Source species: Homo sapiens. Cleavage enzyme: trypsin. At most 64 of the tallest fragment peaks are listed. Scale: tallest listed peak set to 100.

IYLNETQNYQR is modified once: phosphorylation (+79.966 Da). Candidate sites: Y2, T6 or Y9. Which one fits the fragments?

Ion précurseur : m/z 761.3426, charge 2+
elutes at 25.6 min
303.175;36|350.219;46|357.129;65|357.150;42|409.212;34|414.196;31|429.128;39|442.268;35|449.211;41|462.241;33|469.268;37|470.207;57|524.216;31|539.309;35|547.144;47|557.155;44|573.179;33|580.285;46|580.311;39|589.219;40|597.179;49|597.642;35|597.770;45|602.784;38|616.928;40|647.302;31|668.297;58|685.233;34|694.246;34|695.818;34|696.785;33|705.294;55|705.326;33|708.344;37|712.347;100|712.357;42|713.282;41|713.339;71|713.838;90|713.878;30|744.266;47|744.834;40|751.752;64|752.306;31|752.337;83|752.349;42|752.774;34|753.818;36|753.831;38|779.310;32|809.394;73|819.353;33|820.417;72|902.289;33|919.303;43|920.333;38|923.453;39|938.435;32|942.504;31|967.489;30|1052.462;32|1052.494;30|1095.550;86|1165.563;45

For b3 at 470.207, y6 at 809.394 and y9 at 1165.563, Y2 gives a match and placement on T6 gives none. Localization to Y2 is in line with b3 at 470.207, y4 at 580.285 and y6 at 809.394; localization to Y9 is not. IY[+79.9663]LNETQNYQR, with Y2 as the site.

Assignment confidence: 99%
Peak identities: {"303.175": "y2", "449.211": "y3-NH3", "470.207": "b3", "580.285": "y4", "708.344": "y5", "712.347": "precursor-H3PO4^2", "752.337": "precursor-H2O^2", "809.394": "y6", "938.435": "y7", "1165.563": "y9"}